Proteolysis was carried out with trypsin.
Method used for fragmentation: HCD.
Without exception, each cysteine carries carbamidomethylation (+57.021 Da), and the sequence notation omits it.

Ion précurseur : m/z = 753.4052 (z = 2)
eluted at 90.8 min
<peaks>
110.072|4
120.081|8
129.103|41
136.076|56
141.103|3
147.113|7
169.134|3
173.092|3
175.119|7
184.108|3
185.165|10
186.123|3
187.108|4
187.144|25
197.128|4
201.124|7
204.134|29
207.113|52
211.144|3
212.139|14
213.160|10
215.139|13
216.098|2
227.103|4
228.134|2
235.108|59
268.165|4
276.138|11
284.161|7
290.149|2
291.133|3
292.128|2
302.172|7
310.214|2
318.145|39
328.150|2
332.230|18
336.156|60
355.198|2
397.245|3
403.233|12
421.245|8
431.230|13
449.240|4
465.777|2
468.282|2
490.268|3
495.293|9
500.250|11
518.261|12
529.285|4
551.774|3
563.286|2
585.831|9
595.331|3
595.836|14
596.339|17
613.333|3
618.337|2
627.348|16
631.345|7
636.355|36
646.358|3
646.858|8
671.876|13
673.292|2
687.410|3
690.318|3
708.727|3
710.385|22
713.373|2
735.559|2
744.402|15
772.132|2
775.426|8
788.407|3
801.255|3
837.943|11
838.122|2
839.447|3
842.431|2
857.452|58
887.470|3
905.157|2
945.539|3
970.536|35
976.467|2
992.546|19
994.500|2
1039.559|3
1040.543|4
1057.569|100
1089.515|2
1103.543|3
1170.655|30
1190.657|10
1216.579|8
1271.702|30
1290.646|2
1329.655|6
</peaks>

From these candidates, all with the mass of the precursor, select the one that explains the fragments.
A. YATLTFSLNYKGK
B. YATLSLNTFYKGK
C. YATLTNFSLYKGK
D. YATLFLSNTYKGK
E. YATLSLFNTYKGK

The peptide is YATLSLFNTYKGK (E). Tally of matched b and y ions: 14 for A, 16 for B, 14 for C, 16 for D and 18 for E.

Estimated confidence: confident
Annotation: 120.08 [immonium F], 129.10 [y1-H2O], 136.08 [immonium Y], 147.11 [y1], 173.09 [internal AT], 186.12 [y2-H2O], 187.11 [y2-NH3], 187.14 [internal TL-CO], 197.13 [internal TL-H2O], 201.12 [internal LS], 204.13 [y2], 207.11 [a2], 215.14 [internal TL], 216.10 [internal NT], 235.11 [b2], 284.16 [internal TLS-H2O], 302.17 [internal TLS], 318.15 [b3-H2O], 332.23 [y3], 336.16 [b3], 421.25 [a4], 431.23 [b4-H2O], 449.24 [b4], 495.29 [y4], 518.26 [b5-H2O], 529.29 [y9++], 585.83 [y10++], 596.34 [y5], 627.35 [y11-H2O++], 631.35 [b6-H2O], 636.36 [y11++], 671.88 [y12++], 710.39 [y6], 744.40 [p-H2O++], 839.45 [y7-H2O], 857.45 [y7], 970.54 [y8], 1039.56 [y9-H2O], 1040.54 [y9-NH3], 1057.57 [y9], 1170.66 [y10], 1271.70 [y11]